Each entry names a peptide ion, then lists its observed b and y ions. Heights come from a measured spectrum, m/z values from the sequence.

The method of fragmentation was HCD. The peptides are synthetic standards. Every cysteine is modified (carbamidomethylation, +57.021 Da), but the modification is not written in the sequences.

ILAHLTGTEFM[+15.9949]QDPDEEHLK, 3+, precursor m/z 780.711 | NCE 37
- 147.1128: 14 = y1+
- 227.1754: 12 = b2+
- 260.1969: 11 = y2+
- 397.2558: 30 = y3+
- 434.2140: 16 = y7++
- 435.2714: 35 = b4+
- 526.2984: 8 = y4+
- 548.3555: 31 = b5+
- 649.4032: 13 = b6+
- 655.3409: 17 = y5+
- 706.4246: 9 = b7+
- 770.3679: 16 = y6+
- 807.4723: 10 = b8+
- 867.4207: 100 = y7+
- 936.5149: 36 = b9+
- 982.4476: 16 = y8+
- 1083.5834: 16 = b10+

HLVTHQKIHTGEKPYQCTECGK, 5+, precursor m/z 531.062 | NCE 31
- 147.1128: 31 = y1+
- 204.1343: 28 = y2+
- 251.1503: 92 = b2+
- 294.6663: 54 = b5++
- 350.2187: 17 = b3+
- 358.6956: 28 = b6++
- 364.1649: 76 = y3+
- 365.5454: 77 = b9+++
- 399.2280: 50 = b10+++
- 451.2664: 25 = b4+
- 461.2494: 45 = b12+++
- 493.2075: 45 = y4+
- 503.9477: 19 = b13+++
- 547.8145: 59 = b9++
- 571.7339: 30 = y9++
- 594.2552: 93 = y5+
- 688.6594: 27 = y17+++
- 728.8134: 53 = y12++
- 754.2858: 100 = y6+
- 779.3372: 49 = y13++
- 1142.4604: 34 = y9+

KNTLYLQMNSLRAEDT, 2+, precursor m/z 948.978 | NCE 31
- 235.0925: 5 = y2+
- 243.1452: 40 = b2+
- 344.1928: 23 = b3+
- 457.2769: 34 = b4+
- 591.2733: 24 = y5+
- 620.3402: 31 = b5+
- 704.3574: 5 = y6+
- 731.8954: 13 = b12++
- 733.4243: 36 = b6+
- 791.3893: 15 = y7+
- 831.9352: 15 = b14++
- 861.4828: 8 = b7+
- 889.4487: 46 = b15++
- 905.4323: 33 = y8+
- 992.5234: 8 = b8+
- 1036.4728: 79 = y9+
- 1106.5663: 7 = b9+
- 1164.5314: 77 = y10+
- 1277.6155: 100 = y11+
- 1440.6787: 81 = y12+
- 1553.7628: 19 = y13+
- 1654.8105: 21 = y14+
- 1768.8534: 12 = y15+

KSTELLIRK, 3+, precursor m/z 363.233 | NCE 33
- 147.1128: 19 = y1+
- 208.6526: 4 = y3++
- 216.1343: 5 = b2+
- 265.1947: 6 = y4++
- 303.2139: 24 = y2+
- 317.1819: 8 = b3+
- 321.7367: 3 = y5++
- 386.2580: 2 = y6++
- 416.2980: 100 = y3+
- 436.7818: 4 = y7++
- 446.2245: 15 = b4+
- 480.2979: 5 = y8++
- 529.3820: 88 = y4+
- 559.3086: 8 = b5+
- 642.4661: 42 = y5+
- 771.5087: 21 = y6+

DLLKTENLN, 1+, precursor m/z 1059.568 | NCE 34
- 133.0608: 2 = y1+
- 229.1183: 100 = b2+
- 246.1448: 4 = y2+
- 342.2024: 40 = b3+
- 360.1878: 3 = y3+
- 470.2973: 15 = b4+
- 489.2303: 2 = y4+
- 571.3450: 50 = b5+
- 590.2780: 4 = y5+
- 700.3876: 43 = b6+
- 718.3730: 30 = y6+
- 814.4305: 21 = b7+
- 831.4570: 7 = y7+
- 927.5146: 20 = b8+
- 944.5411: 6 = y8+

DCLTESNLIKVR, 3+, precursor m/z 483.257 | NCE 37
- 175.1190: 38 = y1+
- 258.1868: 1 = y4++
- 274.1874: 25 = y2+
- 276.0649: 60 = b2+
- 314.7289: 4 = y5++
- 371.7503: 6 = y6++
- 389.1489: 3 = b3+
- 402.2823: 68 = y3+
- 415.2664: 29 = y7++
- 479.7876: 16 = y8++
- 490.1966: 1 = b4+
- 515.3664: 72 = y4+
- 530.3115: 33 = y9++
- 586.8535: 8 = y10++
- 628.4504: 37 = y5+
- 742.4934: 34 = y6+
- 829.5254: 100 = y7+
- 958.5680: 44 = y8+
- 1059.6157: 13 = y9+

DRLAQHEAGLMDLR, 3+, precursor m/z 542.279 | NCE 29
- 175.1190: 9 = y1+
- 272.1353: 2 = b2+
- 288.2030: 100 = y2+
- 292.6612: 1 = b5++
- 361.1906: 44 = b6++
- 385.2194: 1 = b3+
- 403.2299: 4 = y3+
- 425.7119: 70 = b7++
- 456.2565: 7 = b4+
- 461.2305: 30 = b8++
- 489.7412: 35 = b9++
- 521.2609: 8 = y9++
- 534.2704: 10 = y4+
- 546.2833: 15 = b10++
- 584.3151: 53 = b5+
- 611.8035: 8 = b11++
- 647.3545: 6 = y5+
- 669.3170: 51 = b12++
- 677.3508: 3 = y12++
- 704.3760: 37 = y6+
- 721.3740: 14 = b6+
- 775.4131: 60 = y7+
- 850.4166: 4 = b7+
- 904.4557: 24 = y8+
- 921.4537: 1 = b8+
- 978.4752: 1 = b9+
- 1041.5146: 1 = y9+

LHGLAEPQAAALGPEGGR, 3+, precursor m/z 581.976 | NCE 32
- 175.1190: 8 = y1+
- 251.1503: 8 = b2+
- 258.1323: 15 = y5++
- 286.6430: 3 = y6++
- 289.1619: 10 = y3+
- 308.1717: 3 = b3+
- 343.1850: 3 = y7++
- 359.6978: 3 = b7++
- 418.2045: 3 = y4+
- 421.2558: 2 = b4+
- 423.7271: 39 = b8++
- 459.2456: 60 = b9++
- 492.2929: 4 = b5+
- 494.7642: 38 = b10++
- 515.2573: 43 = y5+
- 530.2827: 11 = b11++
- 572.2787: 100 = y6+
- 621.3355: 43 = b6+
- 685.3628: 38 = y7+
- 718.3882: 5 = b7+
- 756.3999: 30 = y8+
- 827.4370: 15 = y9+
- 846.4468: 9 = b8+
- 898.4741: 13 = y10+
- 917.4839: 8 = b9+
- 988.5211: 6 = b10+
- 1059.5582: 11 = b11+

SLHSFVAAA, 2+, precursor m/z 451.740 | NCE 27
- 161.0921: 56 = y2+
- 201.1234: 1 = b2+
- 232.1292: 6 = y3+
- 336.1792: 3 = b6++
- 338.1823: 10 = b3+
- 371.6978: 9 = b7++
- 407.2163: 4 = b8++
- 425.2143: 10 = b4+
- 572.2827: 18 = b5+
- 671.3511: 46 = b6+
- 742.3882: 100 = b7+
- 813.4254: 24 = b8+

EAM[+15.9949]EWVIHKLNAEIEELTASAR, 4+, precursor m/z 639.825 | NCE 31
- 175.1190: 11 = y1+
- 201.0870: 2 = b2+
- 246.1561: 4 = y2+
- 253.1401: 6 = y5++
- 309.6821: 2 = y6++
- 333.1881: 31 = y3+
- 348.1224: 3 = b3+
- 404.2252: 61 = y4+
- 477.1650: 2 = b4+
- 505.2729: 100 = y5+
- 618.3569: 28 = y6+
- 747.3995: 19 = y7+
- 762.3127: 2 = b6+
- 784.3823: 6 = b13++
- 840.9243: 6 = b14++
- 876.4421: 12 = y8+
- 969.9669: 12 = b16++
- 989.5262: 2 = y9+